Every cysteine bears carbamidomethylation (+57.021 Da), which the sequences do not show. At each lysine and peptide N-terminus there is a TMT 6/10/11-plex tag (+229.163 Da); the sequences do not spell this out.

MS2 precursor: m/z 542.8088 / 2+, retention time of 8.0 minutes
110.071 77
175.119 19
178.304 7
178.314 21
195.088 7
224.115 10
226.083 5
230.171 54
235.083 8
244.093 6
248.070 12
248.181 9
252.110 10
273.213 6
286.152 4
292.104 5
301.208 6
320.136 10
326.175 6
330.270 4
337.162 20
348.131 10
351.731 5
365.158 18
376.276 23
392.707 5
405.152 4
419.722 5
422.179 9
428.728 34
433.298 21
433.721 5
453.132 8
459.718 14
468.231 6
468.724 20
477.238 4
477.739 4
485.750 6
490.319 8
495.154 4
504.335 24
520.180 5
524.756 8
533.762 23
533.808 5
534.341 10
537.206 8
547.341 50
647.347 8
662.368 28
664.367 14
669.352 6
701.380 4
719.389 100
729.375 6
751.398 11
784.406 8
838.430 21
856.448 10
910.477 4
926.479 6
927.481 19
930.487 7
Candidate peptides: {"AHGSSIQR": 0.98}
Elemental formula: C42[13C]4H78N15[15N]O14
Calculated mass: 1083.5988 Da
Precursor mass error: +3.9 ppm
Explained intensity: 22%
Bond coverage: 4 of 7
Observed mass: 1083.603 Da
Matched peaks:
ion	m/z
immonium H	110.07
y1	175.12
whole tag	230.17
a1	273.21
y2-17	286.15
b1	301.21
b5-18^2+	326.18
y7^2+	392.71
y6	647.35
b5	669.35
y7	784.41

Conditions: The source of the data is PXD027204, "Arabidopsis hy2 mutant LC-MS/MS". Sampled organism(s): Arabidopsis thaliana. The sample: strain: Col-4; material: seedlings; genotype: wild type; medium: half-strength Murashige and Skoog, 1% sucrose, agar; fraction: 5. The sample was digested using trypsin. Setup: Orbitrap Fusion Lumos, HCD.